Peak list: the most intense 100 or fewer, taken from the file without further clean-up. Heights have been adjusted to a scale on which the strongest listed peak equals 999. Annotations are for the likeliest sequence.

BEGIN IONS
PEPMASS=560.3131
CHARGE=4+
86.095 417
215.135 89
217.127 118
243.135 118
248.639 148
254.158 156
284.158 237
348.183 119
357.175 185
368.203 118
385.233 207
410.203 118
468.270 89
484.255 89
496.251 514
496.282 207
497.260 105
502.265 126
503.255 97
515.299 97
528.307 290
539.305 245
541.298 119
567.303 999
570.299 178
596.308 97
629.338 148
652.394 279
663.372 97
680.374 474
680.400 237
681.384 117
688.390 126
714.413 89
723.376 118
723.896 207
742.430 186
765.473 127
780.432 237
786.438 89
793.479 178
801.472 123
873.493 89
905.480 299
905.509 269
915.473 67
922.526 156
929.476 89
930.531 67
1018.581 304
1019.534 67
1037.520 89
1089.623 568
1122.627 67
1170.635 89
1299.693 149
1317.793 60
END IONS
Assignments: y4 (528.307), y5 (629.338), y6 (742.430), y7 (905.480), y8 (1018.581), y9 (1089.623), b2 (254.158), b3 (368.203), b4++ (248.639), b5 (567.303), b5++ (284.158), b6 (680.374), b7 (793.479), b8 (922.526), y11-NH3 (1299.693), b6-NH3 (663.372), b9-NH3 (1019.534), a5 (539.305), a6 (652.394), a7 (765.473), internal LE (243.135), immonium L/I (86.095)
Best candidate: RPNQALLENIALYLTHMLK
Posterior probability: 0.99
Modified residues: none
Matched intensity: 55%
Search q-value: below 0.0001
From protein: Cysteine--tRNA ligase, cytoplasmic (CARS1, P49589)
Residues: 538-556
Organism: Homo sapiens

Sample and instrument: In terms of species, the sample is from Homo sapiens. Tryptic peptides from 4 µg cell lysate, injected onto 2 m monolithic silica C18 capillary column (100 µm i.d.), 8 h gradient at 500 nL/min, TripleTOF 5600. Sample conditions: material: induced pluripotent stem cells; strain: 32R1-P32. The protease used was trypsin. Instrument for these spectra: TripleTOF 5600.